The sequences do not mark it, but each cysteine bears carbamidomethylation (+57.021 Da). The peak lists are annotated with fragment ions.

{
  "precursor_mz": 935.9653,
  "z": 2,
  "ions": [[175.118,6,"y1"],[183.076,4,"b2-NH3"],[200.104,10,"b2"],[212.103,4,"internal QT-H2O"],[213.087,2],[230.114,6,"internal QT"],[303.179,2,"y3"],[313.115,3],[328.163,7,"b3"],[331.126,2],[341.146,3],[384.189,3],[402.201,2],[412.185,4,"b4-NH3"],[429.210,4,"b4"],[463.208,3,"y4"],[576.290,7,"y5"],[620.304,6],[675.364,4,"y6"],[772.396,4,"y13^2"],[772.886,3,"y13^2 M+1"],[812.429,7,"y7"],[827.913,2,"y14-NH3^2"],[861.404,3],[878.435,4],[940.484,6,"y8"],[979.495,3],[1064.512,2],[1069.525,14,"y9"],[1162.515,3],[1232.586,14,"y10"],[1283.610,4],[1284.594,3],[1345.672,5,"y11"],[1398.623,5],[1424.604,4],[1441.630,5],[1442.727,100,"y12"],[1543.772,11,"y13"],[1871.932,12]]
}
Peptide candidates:
* AQQTPLYEQHVLCGAR - 99%
Formula: C80H127N25O25S
Calculated mass: 1869.9156 Da
Precursor mass error: +0.3 ppm
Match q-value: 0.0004
Measured neutral mass: 1869.916 Da
Residues whose order the peaks leave open: A1-Q2, G14-A15

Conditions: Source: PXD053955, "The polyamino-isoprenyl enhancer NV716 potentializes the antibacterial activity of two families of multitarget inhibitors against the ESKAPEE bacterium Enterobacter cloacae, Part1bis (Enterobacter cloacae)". Organism of origin: Enterobacter cloacae. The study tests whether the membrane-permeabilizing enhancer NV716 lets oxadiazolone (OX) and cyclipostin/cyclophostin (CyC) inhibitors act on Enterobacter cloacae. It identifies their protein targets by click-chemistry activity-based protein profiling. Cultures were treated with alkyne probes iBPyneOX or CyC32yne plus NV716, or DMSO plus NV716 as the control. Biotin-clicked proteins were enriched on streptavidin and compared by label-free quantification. Digestion of the proteins employed trypsin. Mass spectrometer used: Q Exactive Plus. Processing: isotope clusters collapsed and converted to charge 1; other peaks left as measured.